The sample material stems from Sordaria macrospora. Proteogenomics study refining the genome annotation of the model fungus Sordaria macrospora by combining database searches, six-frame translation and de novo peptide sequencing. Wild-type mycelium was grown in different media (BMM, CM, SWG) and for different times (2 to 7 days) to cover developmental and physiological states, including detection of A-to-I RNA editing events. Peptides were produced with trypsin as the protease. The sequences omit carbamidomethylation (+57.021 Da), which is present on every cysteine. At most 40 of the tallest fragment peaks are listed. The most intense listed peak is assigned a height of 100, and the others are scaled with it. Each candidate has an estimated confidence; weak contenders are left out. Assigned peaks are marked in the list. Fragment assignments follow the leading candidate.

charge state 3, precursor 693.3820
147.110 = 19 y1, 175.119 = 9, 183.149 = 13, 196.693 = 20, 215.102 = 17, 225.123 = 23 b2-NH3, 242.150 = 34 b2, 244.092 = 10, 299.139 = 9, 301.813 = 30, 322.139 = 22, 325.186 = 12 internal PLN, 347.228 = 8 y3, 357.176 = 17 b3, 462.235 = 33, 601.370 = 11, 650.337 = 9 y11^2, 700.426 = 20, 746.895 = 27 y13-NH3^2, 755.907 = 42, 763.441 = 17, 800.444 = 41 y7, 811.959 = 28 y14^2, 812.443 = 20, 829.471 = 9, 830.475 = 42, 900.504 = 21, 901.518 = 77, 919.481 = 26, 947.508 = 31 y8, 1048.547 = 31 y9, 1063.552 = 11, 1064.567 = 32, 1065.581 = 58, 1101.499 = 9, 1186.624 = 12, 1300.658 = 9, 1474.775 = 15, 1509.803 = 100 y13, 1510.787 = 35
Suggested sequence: LQDVIPLNHTFPNLESLK - near certain, 99%
Modified residues: none
Molecular formula: C95H152N24O28
Precursor error: +1.6 ppm
Bonds covered: 10 of 17
Protein: F-box domain-containing protein (SMACR_07707, A0A8S8ZVT8)
Organism: Sordaria macrospora
Neutral mass: 2077.124 Da
Residues whose order the peaks leave open: L1-Q2, P6-L7, N8-H9, P12-E15, S16-L17